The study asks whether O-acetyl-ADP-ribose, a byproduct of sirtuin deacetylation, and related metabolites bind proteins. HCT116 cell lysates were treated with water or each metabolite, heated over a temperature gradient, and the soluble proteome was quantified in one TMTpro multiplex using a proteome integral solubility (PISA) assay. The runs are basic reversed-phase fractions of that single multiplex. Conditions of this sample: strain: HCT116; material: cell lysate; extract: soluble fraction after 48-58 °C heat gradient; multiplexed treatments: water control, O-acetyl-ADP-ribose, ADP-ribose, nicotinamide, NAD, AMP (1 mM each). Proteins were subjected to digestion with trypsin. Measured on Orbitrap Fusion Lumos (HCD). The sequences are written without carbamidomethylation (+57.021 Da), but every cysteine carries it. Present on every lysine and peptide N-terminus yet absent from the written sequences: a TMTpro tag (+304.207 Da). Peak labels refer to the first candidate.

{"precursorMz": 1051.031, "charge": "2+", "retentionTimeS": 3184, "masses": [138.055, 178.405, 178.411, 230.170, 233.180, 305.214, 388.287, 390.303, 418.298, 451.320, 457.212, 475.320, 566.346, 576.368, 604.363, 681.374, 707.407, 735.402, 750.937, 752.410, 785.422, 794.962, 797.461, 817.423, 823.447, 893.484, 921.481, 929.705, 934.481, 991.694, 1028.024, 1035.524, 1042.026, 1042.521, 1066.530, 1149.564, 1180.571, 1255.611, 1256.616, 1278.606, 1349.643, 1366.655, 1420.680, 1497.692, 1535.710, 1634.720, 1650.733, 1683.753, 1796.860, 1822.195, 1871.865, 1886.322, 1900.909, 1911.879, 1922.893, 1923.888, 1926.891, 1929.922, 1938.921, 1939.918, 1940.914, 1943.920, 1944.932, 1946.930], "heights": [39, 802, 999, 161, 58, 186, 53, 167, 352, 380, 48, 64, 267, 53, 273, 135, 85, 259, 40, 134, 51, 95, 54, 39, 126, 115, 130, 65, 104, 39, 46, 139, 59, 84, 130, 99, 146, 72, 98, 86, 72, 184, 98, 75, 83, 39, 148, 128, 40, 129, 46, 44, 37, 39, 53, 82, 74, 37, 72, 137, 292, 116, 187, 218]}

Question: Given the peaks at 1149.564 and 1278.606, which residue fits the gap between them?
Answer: Between the peaks lies a gap of 129.042, matching threonine (T) with formylation, for which the residue mass is 129.043.

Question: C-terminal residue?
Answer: Residue: lysine (K).

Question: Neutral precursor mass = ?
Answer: 2100.047 Da, found by subtracting 1.00728 from the m/z and multiplying the difference by 2.

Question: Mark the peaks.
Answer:
- y1, 451.32
- y2, 566.35
- y3, 681.37
- y4, 752.41
- y5, 823.45
- y7, 1066.53
- y8, 1180.57
- y9, 1366.66
- y10, 1497.69
- y12, 1683.75
- b1, 418.30
- b2, 475.32
- b3, 604.36
- b4, 735.40
- b5, 921.48
- b6, 1035.52
- b7, 1149.56
- b8, 1278.61
- b9, 1349.64
- b10, 1420.68
- b11, 1535.71
- b12, 1650.73
- y6-H2O, 934.48
- a1, 390.30
- a3, 576.37
- a4, 707.41
- a5, 893.48
- precursor-H2O++, 1042.03
- precursor-NH3++, 1042.52
- tag ion, 305.21

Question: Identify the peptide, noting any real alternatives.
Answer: LGEMWNNT[+27.9949]AADDK (probable)

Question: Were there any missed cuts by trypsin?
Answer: Zero missed sites.

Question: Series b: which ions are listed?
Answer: b1, b2, b3, b4, b5, b6, b7, b8, b9, b10, b11 and b12.

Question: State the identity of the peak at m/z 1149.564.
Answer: The ion observed at m/z 1149.564 is b7. It represents the first 7 residues (LGEMWNN), charge 1+.